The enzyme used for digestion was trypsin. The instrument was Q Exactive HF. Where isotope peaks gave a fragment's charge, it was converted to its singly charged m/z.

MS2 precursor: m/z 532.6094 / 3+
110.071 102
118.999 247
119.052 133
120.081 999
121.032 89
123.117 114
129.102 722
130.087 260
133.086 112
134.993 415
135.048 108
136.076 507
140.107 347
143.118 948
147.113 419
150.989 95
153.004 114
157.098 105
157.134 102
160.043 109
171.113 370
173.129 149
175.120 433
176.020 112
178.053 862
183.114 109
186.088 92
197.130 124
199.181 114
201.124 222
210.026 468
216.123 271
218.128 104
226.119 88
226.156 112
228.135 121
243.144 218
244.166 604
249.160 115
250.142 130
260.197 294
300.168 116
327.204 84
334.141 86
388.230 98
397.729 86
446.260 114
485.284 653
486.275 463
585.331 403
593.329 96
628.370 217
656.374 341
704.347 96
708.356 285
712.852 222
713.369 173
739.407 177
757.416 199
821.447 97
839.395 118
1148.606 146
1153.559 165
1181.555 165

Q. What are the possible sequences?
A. IRSEVATMDFADLK
Match probability: 0.99

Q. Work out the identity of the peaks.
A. 120.081 [imm F]; 129.102 [y1-H2O]; 130.087 [y1-NH3]; 147.113 [y1]; 260.197 [y2]; 334.141 [DFA internal]; 446.260 [y4]; 585.331 [b5]; 593.329 [y5]; 656.374 [b6]; 708.356 [y6]; 739.407 [b7-H2O]; 757.416 [b7]; 839.395 [y7]

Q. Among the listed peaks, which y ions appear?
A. y1, y2, y4, y5, y6 and y7.

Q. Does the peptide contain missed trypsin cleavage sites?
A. n = 1; after R2.

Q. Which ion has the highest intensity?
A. The annotation at m/z 120.081 is imm F, which stands for the immonium ion of phenylalanine.

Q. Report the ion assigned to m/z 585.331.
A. The peak at m/z 585.331 comes from b5, that is, the first 5 residues (IRSEV), charge 1+.